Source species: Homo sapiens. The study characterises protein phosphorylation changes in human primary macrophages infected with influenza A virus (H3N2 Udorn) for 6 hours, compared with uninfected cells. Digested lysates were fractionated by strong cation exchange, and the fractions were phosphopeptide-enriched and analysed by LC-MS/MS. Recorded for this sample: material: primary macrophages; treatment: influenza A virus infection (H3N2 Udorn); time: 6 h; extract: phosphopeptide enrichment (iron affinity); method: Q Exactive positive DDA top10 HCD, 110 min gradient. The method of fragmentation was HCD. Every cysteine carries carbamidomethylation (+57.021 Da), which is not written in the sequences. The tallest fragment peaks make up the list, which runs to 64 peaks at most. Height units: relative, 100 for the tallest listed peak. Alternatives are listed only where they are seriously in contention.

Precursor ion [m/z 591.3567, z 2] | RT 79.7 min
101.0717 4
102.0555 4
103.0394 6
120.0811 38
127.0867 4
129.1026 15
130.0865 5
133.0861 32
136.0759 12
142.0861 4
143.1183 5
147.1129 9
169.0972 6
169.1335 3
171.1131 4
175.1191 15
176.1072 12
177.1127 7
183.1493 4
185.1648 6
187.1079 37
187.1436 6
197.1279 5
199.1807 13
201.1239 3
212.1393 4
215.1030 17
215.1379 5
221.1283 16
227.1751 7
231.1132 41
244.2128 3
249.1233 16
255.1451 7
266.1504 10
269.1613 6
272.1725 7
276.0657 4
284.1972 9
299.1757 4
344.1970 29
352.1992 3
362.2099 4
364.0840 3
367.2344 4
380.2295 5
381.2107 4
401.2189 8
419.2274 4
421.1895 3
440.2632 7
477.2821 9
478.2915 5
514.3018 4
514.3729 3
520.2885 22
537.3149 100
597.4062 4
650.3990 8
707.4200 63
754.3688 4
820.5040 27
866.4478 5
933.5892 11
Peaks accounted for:
175.1191: y1
272.1725: y2
440.2632: y4
537.3149: y5
269.1613: y5++
650.3990: y6
707.4200: y7
820.5040: y8
933.5892: y9
249.1233: b2
362.2099: b3
255.1451: y2-NH3
520.2885: y5-NH3
231.1132: b2-H2O
344.1970: b3-H2O
514.3018: b5-H2O
221.1283: a2
143.1183: int IG-CO
169.0972: int PA
171.1131: int IG
187.1436: int TL-CO
197.1279: int TL-H2O
199.1807: int LI-CO
215.1379: int TL
227.1751: int LI
266.1504: int PPA
284.1972: int LIG
120.0811: F immonium
Putative peptide: FTLIGIPPAPR
Assignment confidence: 0.99
Alternative assignments: none in contention
Monoisotopic mass: 1180.6968 Da
Share of listed intensity explained: 65%
Bond coverage: 8 of 10
Protein match: Stress-70 protein, mitochondrial (HSPA9, P38646)
Protein positions: 503-513
Species: Homo sapiens